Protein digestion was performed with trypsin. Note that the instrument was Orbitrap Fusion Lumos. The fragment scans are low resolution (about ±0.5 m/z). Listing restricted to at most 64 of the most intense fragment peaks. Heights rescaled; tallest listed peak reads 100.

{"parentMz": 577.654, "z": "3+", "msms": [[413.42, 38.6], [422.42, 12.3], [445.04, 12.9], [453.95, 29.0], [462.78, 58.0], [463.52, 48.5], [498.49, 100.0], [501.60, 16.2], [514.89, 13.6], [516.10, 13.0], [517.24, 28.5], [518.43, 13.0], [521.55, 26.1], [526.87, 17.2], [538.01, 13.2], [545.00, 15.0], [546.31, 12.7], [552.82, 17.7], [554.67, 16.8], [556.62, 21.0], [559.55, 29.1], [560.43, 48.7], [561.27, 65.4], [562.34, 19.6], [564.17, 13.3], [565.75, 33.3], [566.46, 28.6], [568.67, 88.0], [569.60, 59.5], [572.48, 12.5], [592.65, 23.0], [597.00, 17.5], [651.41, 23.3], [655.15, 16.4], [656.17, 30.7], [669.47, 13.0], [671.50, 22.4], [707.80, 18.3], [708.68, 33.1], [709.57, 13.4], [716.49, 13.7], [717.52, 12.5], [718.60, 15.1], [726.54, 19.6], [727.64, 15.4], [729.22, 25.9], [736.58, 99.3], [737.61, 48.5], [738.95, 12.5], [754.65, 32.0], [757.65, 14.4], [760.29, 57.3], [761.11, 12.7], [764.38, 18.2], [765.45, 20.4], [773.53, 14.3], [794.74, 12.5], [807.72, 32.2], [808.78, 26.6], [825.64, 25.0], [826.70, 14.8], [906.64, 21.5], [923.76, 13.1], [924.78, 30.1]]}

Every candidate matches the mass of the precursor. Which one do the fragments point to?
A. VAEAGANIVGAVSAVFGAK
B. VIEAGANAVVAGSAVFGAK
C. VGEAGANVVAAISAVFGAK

Option B.

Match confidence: 99%
What each peak is: b4 or b9^2 = 413.42; y4 = 422.42; y10^2 or b10-H2O^2 = 453.95; b10^2 = 462.78; b11^2 = 498.49; y5 = 521.55; y6 = 592.65; y8-H2O = 718.60; b8 = 726.54; b16^2 = 729.22; y8 = 736.58; y8 M+1 = 737.61; b17^2 = 757.65; y17^2 = 760.29; y9 or y18-H2O^2 = 807.72; b9 = 825.64; b9 M+1 = 826.70; y10 = 906.64; b10 = 924.78